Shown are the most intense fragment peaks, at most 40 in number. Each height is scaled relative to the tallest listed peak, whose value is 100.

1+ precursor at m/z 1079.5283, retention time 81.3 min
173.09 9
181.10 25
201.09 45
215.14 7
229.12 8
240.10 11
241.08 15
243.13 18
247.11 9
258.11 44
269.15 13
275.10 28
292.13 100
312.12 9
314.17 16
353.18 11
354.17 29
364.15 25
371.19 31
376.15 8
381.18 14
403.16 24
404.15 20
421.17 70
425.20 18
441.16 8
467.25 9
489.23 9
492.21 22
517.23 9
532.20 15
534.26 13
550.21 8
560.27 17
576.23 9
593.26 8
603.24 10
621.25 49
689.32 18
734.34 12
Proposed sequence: AEYQELLDV, near certain, 98%
Modified residues: none
Formula: C48H74N10O18
Precursor error: +2.6 ppm
Protein's organism: Homo sapiens
Measured neutral mass: 1078.521 Da
Residues whose order the peaks leave open: A1-E2, L7-V9
Peak labels: 201.09 [b2] | 364.15 [b3] | 492.21 [b4] | 621.25 [b5] | 734.34 [b6] | 603.24 [b5-H2O] | 173.09 [a2] | 593.26 [a5] | 353.18 [int QEL-H2O] | 371.19 [int QEL] | 403.16 [int EYQ-H2O] | 421.17 [int EYQ] | 534.26 [int YQEL] | 550.21 [int EYQE]

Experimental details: The biological source of the sample is Homo sapiens. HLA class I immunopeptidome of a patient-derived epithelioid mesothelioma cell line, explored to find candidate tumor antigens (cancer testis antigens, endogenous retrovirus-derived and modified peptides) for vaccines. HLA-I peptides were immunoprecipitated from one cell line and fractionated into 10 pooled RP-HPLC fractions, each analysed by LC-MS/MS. The peptides were measured without protease digestion. Measurements were performed with Orbitrap Fusion as the instrument.